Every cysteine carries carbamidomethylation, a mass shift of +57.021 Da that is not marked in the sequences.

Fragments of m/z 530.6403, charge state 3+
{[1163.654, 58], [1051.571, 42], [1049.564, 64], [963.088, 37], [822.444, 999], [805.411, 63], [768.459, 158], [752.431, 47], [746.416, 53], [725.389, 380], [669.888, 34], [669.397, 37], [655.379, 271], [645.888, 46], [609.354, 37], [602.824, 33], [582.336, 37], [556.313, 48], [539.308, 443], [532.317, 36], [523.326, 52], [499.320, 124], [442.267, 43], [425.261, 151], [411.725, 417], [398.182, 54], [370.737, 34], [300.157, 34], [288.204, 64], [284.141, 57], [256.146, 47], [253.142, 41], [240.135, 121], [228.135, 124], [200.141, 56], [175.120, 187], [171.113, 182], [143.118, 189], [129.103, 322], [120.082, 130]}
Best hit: VAEKLNIPWNHIR, almost certain, 99%
Theoretical neutral mass: 1588.8838 Da
Mass error: +9.6 ppm
Share of listed intensity explained: 76%
Bonds covered: 10 of 12
Peak annotations:
| m/z | ion |
|---|---|
| 175.120 | y1 |
| 288.204 | y2 |
| 425.261 | y3 |
| 539.308 | y4 |
| 725.389 | y5 |
| 822.444 | y6 |
| 411.725 | y6 2+ |
| 1049.564 | y8 |
| 645.888 | y10 2+ |
| 171.113 | b2 |
| 300.157 | b3 |
| 655.379 | b6 |
| 768.459 | b7 |
| 805.411 | y6-NH3 |
| 523.326 | b5-H2O |
| 143.118 | a2 |
| 200.141 | int LN-CO |
| 228.135 | int LN |
| 256.146 | int PW-CO |
| 284.141 | int PW |
| 398.182 | int PWN |
| 442.267 | int AEKL |

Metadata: The analysed material came from Homo sapiens. The peptide ions were fragmented by HCD.